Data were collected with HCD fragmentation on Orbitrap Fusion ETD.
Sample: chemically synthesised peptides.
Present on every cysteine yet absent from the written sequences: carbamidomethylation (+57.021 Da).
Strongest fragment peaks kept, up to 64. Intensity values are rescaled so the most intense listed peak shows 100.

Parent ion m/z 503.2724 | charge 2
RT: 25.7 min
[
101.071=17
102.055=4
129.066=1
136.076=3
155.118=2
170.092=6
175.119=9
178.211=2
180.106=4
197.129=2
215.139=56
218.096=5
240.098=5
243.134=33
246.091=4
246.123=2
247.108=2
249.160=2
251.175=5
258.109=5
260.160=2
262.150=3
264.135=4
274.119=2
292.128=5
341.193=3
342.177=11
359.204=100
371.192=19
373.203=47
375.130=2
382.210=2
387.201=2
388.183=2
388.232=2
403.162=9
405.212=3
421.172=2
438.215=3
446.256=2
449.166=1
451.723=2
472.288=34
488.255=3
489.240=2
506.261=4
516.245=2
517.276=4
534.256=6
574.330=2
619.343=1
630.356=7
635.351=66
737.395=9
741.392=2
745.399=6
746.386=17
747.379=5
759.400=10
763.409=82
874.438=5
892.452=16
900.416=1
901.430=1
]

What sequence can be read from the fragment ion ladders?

The precursor, m/z 503.2724 with charge state 2+, has neutral mass 1004.530 Da.

With water plus a proton (19.018) as the starting point, the y ladder from the C-terminus reads:
y1 175.119: +156.101 = R
y2 262.150: +87.031 = S
y3 359.204: +97.054 = P
y4 472.288: +113.084 = L/I
y5 635.351: +163.063 = Y
y6 763.409: +128.058 = Q
y7 892.452: +129.043 = E
Going from the last y ion to the whole peptide (MH+): 113.09 = L/I

Reading the b ions from the N-terminus, with a proton (1.007) as the start:
b2 243.134: +242.127 = a gap that may be E + L/I, or K + N (this step gives no order)
b3 371.192: +128.058 = Q
b4 534.256: +163.064 = Y

The assignment is LEQYIPSR, and calculation gives its mass as 1004.529 Da. The steps do not tell L from I, so the letters chosen there are not shown by the ladders.

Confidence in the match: 99%
Peaks accounted for: {"y1+ +R": 175.12, "y2+ +S": 262.15, "y3+ +P": 359.20, "y4+ +I": 472.29, "y5+ +Y": 635.35, "y6+ +Q": 763.41, "y6++": 382.21, "y7+ +E": 892.45, "b2+ +LE": 243.13, "b3+ +Q": 371.19, "b4+ +Y": 534.26, "y3-H2O+": 341.19, "y3-NH3+": 342.18, "y6-H2O+": 745.40, "y6-NH3+": 746.39, "y6-H2O++": 373.20, "y7-H2O+": 874.44, "y7-NH3++": 438.22, "b4-H2O+": 516.25, "a2+": 215.14, "a4+": 506.26, "int EQ-H2O": 240.10, "int EQ": 258.11, "int QY-CO": 264.14, "int QY": 292.13, "int EQY-H2O": 403.16, "int QYI": 405.21, "int EQY": 421.17, "imm(Q)": 101.07, "imm(E)": 102.06, "imm(Y)": 136.08}